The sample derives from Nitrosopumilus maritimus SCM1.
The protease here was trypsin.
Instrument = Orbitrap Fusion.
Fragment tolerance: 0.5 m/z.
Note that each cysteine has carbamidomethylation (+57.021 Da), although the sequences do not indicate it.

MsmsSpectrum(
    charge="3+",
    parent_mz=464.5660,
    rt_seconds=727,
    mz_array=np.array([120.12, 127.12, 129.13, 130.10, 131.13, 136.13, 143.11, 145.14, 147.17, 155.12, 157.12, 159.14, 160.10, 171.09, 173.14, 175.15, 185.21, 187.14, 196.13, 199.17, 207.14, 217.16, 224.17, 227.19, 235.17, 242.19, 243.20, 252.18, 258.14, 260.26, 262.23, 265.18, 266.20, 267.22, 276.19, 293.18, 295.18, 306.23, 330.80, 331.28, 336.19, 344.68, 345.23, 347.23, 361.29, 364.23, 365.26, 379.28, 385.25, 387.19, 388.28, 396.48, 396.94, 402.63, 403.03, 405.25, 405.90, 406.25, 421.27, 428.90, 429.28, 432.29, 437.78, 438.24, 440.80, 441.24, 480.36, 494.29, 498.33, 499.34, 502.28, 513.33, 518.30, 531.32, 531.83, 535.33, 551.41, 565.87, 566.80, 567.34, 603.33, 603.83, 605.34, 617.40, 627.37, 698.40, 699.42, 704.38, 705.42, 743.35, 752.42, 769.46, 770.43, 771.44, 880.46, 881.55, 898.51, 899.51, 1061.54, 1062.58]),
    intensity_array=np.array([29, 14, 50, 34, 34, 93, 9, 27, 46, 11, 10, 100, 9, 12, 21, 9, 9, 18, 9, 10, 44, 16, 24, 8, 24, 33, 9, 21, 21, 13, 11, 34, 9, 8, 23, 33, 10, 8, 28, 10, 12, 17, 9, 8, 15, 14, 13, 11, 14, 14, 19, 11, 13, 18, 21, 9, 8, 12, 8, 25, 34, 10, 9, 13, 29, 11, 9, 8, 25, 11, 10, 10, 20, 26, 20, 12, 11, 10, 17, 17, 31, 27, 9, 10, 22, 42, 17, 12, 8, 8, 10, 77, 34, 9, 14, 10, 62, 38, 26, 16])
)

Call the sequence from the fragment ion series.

The 3+ precursor ion, m/z 464.5660, has neutral mass 1390.676 Da.

Start at 19.018 (water plus a proton) and follow the y series from the C-terminus:
y1 147.17: +128.15 = K/Q
y2 260.26: +113.09 = L/I
y3 361.29: +101.03 = T
y4 498.33: +137.04 = H
y5 627.37: +129.04 = E
y6 698.40: +71.03 = A
y7 769.46: +71.06 = A
y8 898.51: +129.05 = E
y9 1061.54: +163.03 = Y
Remainder from the last y ion to MH+: 330.14 = an open gap

We read the b series from the N-terminus, starting from a proton (1.007):
b2 159.14: +158.13 = a gap consistent with A + S, or G + T
b4 331.28: +172.14 = a gap consistent with A + T, or D + G
b5 494.29: +163.01 = Y

So far the sequence reads <158.13><172.14>YEAAEHTL(K/Q), with masses in place of the unread parts. Read L as L or I.

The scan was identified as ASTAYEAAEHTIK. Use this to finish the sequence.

- AS: calculated 158.069, observed 158.13
- TA: calculated 172.085, observed 172.14
Peptide mass: 1390.673 Da (calculated).

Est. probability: 99%
Peak labels:
| m/z | ion |
|---|---|
| 159.14 | b2 |
| 136.13 | imm Y |
| 769.46 | y7 |
| 898.51 | y8 |
| 129.13 | y1-H2O |
| 147.17 | y1 |
| 698.40 | y6 |
| 899.51 | y8 M+1 |
| 770.43 | y7 M+1 |
| 131.13 | a2 |
| 242.19 | y2-H2O or b3-H2O |
| 1061.54 | y9 |
| 531.32 | y9^2 |
| 498.33 | y4 |
| 627.37 | y5 |
| 699.42 | y6 M+1 |
| 566.80 | b11^2 or y10^2 |
| 1062.58 | y9 M+1 |
| 361.29 | y3 |
| 385.25 | y7^2 |
| 260.26 | y2 |
| 331.28 | b4 |
| 617.40 | y11^2 |
| 605.34 | b6-H2O |
| 480.36 | y4-H2O |
| 494.29 | b5 |